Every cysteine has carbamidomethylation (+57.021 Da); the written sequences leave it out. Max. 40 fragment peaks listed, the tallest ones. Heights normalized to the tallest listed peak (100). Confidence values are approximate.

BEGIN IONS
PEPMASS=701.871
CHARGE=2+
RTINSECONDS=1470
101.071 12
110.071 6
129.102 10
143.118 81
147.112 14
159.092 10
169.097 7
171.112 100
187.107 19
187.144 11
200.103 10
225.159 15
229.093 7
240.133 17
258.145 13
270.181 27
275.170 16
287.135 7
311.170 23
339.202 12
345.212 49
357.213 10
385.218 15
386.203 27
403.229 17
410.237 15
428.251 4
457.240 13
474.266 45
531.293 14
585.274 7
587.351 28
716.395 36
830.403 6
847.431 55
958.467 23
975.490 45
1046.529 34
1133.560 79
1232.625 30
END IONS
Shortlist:
* AVVSAQMELAQQK, 0.99
Modifications: none | Chemical formula: C59H103N17O20S | Calculated mass: 1401.7286 Da | Cleavages seen: 11 of 12 | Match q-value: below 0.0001 | Taxon: Nezara viridula | Observed mass: 1401.727 Da | Order not shown by the fragments: A1-V2
Fragment ions:
147.112 → y1
275.170 → y2
403.229 → y3
474.266 → y4
587.351 → y5
716.395 → y6
847.431 → y7
975.490 → y8
1046.529 → y9
1133.560 → y10
1232.625 → y11
171.112 → b2
270.181 → b3
357.213 → b4
428.251 → b5
129.102 → y1-H2O
258.145 → y2-NH3
385.218 → y3-H2O
386.203 → y3-NH3
457.240 → y4-NH3
830.403 → y7-NH3
958.467 → y8-NH3
339.202 → b4-H2O
410.237 → b5-H2O
143.118 → a2
169.097 → int VS-H2O
187.107 → int VS
200.103 → int AQ
287.135 → int SAQ
101.071 → imm Q

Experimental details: The sample derives from Nezara viridula. Salivary gland proteomes of two phytophagous stink bugs, the invasive brown marmorated stink bug and the native southern green stink bug, were characterised by LC-MS/MS to compare salivary protein functions relevant to plant-insect interactions. This part of the dataset holds the southern green stink bug sample. The sample: material: salivary glands; sex and stage: mature female; extract: soluble protein extract, trypsin digest. The protease used was trypsin. MS instrument: Q Exactive Plus.